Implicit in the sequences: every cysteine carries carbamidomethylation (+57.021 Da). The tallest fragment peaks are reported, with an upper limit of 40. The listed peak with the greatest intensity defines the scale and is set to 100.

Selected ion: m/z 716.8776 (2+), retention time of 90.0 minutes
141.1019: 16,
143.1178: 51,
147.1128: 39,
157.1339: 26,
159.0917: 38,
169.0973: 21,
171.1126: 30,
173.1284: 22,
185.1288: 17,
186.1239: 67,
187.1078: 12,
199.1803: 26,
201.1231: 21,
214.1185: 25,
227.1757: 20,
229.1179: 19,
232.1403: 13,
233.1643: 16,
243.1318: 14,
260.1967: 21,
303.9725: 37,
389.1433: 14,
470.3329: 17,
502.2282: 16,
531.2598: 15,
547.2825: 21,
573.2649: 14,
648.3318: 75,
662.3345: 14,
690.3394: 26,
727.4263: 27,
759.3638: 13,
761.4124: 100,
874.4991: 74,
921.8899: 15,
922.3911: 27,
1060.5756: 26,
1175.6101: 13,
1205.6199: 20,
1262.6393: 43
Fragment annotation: 761.4124 y7, 648.3318 y6, 874.4991 y8, 143.1178 a2, 1262.6393 y11, 159.0917 imm. W, 171.1126 b2, 199.1803 internal LI-CO, 1060.5756 y9, 169.0973 internal VS-H2O, 547.2825 y5, 201.1231 internal VE-CO, 227.1757 internal LI, 229.1179 internal VE, 502.2282 internal SDWL, 389.1433 internal SDW, 1175.6101 y10, 232.1403 y2, 187.1078 internal VS
Rank 1: AVSDWLITSVEGR - very high
Modified residues: none
Chemical formula: C63H101N17O21
Calculated monoisotopic mass: 1431.7358 Da
Explained intensity: 57%
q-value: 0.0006
Taxon: Bos taurus
Measured neutral mass: 1431.741 Da
Residues whose order the peaks leave open: A1-V2, S9-E11, G12-R13

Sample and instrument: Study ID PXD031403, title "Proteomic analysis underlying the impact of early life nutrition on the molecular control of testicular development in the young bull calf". The sample was prepared from Bos taurus. Recorded for this sample: material: testes parenchyma. For digestion, trypsin was used. Acquisition details: instrument Q Exactive, fragmentation HCD.